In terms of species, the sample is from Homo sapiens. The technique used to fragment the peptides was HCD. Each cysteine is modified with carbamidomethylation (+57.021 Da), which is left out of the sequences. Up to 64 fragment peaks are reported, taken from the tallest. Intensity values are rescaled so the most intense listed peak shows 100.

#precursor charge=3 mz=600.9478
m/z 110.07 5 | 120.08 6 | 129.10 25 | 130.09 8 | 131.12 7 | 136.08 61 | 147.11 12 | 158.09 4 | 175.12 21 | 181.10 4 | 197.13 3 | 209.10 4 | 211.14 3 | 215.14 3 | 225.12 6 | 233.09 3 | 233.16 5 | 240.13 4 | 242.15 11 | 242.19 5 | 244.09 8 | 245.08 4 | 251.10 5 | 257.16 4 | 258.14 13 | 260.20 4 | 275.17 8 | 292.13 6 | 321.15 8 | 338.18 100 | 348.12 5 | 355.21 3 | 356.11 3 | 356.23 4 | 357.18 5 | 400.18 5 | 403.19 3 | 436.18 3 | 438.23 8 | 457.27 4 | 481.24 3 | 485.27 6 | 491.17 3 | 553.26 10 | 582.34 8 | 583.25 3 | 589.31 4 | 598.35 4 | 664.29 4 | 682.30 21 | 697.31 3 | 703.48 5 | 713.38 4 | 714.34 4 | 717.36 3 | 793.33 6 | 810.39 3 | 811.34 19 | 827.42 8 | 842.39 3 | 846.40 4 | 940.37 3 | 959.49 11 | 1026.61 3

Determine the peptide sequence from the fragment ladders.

Since the precursor at m/z 600.9478 has charge 3+, its neutral mass is 1799.822 Da.

The y ions, taken from the C-terminus, build up from water plus a proton (19.018):
y1 147.11: +128.09 = K
y2 275.17: +128.06 = Q
y3 438.23: +163.06 = Y
y4 553.26: +115.03 = D
y5 682.30: +129.04 = E
y6 811.34: +129.04 = E
Beyond the last y ion, up to the whole peptide (MH+): 989.49 = residues not identified by this step

b series, reading in from the N-terminus, initial value a proton (1.007):
b2 242.19: +241.18 = tentatively K + L/I, order unknown
b3 356.23: +114.04 = N
b4 485.27: +129.04 = E
b5 598.35: +113.08 = L/I
b6 713.38: +115.03 = D
b7 827.42: +114.04 = N

From b 827.42, y 811.34 and the neutral mass: 163.08 = Y

The steps fix <241.18>NELDNYEEDYQK, where a mass stands for residues that they leave open. L = Leu or Ile.

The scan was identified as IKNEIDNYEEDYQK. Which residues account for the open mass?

241.18: IK, 241.179 by calculation
Calculated mass 1799.821 Da; observed 1799.822 Da.

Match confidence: confident, 99%
Assignments:
- y1-H2O, 129.10
- y1-NH3, 130.09
- immonium Y, 136.08
- y1, 147.11
- b2, 242.19
- y2-H2O, 257.16
- y2-NH3, 258.14
- y2, 275.17
- b3, 356.23
- int NEI, 357.18
- y3, 438.23
- a4, 457.27
- b4, 485.27
- y4, 553.26
- b5, 598.35
- y5-H2O, 664.29
- y5, 682.30
- b6, 713.38
- y6-H2O, 793.33
- b7-NH3, 810.39
- y6, 811.34
- b7, 827.42